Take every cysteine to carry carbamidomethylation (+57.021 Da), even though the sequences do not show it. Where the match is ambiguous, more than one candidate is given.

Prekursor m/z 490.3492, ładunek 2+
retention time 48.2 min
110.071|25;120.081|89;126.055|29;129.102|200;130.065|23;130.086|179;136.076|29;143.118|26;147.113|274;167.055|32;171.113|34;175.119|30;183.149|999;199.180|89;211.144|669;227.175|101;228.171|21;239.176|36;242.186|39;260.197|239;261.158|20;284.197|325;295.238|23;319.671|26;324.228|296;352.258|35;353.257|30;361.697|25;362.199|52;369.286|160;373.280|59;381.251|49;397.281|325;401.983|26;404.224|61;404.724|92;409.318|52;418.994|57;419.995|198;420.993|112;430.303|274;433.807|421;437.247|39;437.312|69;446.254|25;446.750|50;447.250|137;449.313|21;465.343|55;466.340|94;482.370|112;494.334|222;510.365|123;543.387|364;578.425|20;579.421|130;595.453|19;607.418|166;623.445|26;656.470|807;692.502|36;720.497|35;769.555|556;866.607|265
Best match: IPLLLGLLK [almost certain]
Formula: C49H90N10O10; Theoretical neutral mass: 978.6841 Da; Precursor error: -0.3 ppm; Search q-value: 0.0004; Precursor neutral mass: 978.684 Da
Fragment annotation: 147.113 = y1 +K | 260.197 = y2 +L | 373.280 = y3 +L | 430.303 = y4 +G | 543.387 = y5 +L | 656.470 = y6 +L | 769.555 = y7 +L | 866.607 = y8 +P | 433.807 = y8 2+ | 211.144 = b2 +IP | 324.228 = b3 +L | 437.312 = b4 +L | 607.418 = b6 +LG | 720.497 = b7 +L | 129.102 = y1-H2O | 130.086 = y1-NH3 | 242.186 = y2-H2O | 183.149 = a2 | 409.318 = a4 | 579.421 = a6 | 692.502 = a7 | 143.118 = internal LG-CO | 171.113 = internal LG | 199.180 = internal LL-CO | 227.175 = internal LL | 284.197 = internal LLG | 397.281 = internal LLLG | 494.334 = internal PLLLG

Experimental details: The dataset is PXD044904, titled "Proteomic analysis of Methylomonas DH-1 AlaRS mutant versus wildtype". This one is from Methylomonas sp. Protein digestion was performed with trypsin. Fragmentation by HCD; spectra measured on Q Exactive Plus.